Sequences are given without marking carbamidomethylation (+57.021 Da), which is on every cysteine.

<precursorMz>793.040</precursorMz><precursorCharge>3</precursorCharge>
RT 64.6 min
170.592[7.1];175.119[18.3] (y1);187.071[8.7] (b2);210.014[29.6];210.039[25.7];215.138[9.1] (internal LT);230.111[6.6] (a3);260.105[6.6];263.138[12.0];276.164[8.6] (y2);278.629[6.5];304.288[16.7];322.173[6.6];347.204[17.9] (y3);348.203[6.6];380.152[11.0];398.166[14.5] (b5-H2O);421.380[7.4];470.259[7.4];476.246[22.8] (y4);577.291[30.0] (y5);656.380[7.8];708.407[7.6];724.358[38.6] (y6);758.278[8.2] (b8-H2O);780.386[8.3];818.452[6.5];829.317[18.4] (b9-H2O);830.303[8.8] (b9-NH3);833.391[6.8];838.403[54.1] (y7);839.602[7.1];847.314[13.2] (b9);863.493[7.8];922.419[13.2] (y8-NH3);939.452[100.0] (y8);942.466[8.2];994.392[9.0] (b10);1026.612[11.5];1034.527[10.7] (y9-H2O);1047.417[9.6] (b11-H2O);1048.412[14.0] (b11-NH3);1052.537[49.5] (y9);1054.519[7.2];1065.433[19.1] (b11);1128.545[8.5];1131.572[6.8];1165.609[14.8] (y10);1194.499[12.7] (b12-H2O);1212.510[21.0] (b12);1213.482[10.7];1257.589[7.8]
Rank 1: EGAGTMNDAFAFLLTNFTEATR (confidence 99%)
Chemical formula: C104H157N27O35S
Explained intensity: 68%
From protein: Vacuolar protein sorting-associated protein 35 (TGGT1_242660, S7USD8)
Organism: Toxoplasma gondii
Observed mass: 2376.098 Da
Residues the ladder does not order: E1-G2, A3-A9

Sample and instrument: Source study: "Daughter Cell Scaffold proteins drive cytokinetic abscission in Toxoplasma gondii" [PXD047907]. Taxon: Toxoplasma gondii GT1. Experimental condition: material: tachyzoites. enzyme=trypsin. Acquisition instrument: Q Exactive.